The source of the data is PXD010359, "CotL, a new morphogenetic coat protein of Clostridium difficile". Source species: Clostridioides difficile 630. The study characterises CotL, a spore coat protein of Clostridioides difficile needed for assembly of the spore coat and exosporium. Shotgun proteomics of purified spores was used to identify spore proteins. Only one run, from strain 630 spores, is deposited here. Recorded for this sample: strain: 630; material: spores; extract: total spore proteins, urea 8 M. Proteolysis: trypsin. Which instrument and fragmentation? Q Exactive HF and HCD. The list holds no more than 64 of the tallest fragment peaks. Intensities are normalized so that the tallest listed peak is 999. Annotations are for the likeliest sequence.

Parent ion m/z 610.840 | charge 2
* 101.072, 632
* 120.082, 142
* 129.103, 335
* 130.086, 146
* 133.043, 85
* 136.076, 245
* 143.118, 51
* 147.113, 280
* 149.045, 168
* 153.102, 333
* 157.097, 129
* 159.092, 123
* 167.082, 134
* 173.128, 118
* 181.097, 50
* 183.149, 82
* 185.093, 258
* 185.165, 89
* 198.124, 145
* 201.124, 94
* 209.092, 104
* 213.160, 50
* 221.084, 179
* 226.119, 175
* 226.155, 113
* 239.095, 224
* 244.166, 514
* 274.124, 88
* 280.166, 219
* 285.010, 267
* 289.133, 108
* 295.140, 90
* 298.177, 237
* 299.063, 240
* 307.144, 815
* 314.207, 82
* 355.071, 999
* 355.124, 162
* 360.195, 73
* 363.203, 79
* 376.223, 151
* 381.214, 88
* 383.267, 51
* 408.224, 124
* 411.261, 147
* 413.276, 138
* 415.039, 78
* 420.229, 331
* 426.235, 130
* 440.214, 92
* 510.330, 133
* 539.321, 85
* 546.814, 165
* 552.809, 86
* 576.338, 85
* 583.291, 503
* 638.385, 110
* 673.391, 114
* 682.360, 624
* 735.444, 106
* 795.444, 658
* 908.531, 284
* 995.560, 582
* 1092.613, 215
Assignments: y1 (147.11); y2 (307.14); y3 (420.23); y4 (583.29); y5 (682.36); y6 (795.44); y7 (908.53); y8 (995.56); y9 (1092.61); y9^2 (546.81); b2 (226.12); b4 (426.24); b5 (539.32); b6 (638.39); y1-H2O (129.10); y1-NH3 (130.09); y2-H2O (289.13); b3-H2O (295.14); b4-H2O (408.22); a1 (101.07); a2 (198.12); PS-CO internal (157.10); PS-H2O internal (167.08); SI-CO internal (173.13); PS internal (185.09); IV-CO internal (185.17); SI internal (201.12); IV internal (213.16); IC[Carbamidomethyl] internal (274.12); PSI-H2O internal (280.17); PSI internal (298.18); SII internal (314.21); IVY internal (376.22); PSII internal (411.26); SIIV internal (413.28); PSIIV internal (510.33); PSIIVY internal (673.39); imm(C(cam)) (133.04); imm(Y) (136.08)
Top candidate: [Carbamidomethyl]-APSIIVYIC[Carbamidomethyl]K - likely, 75%; or something unlisted - long shot, 25%
Measured neutral mass: 1219.665 Da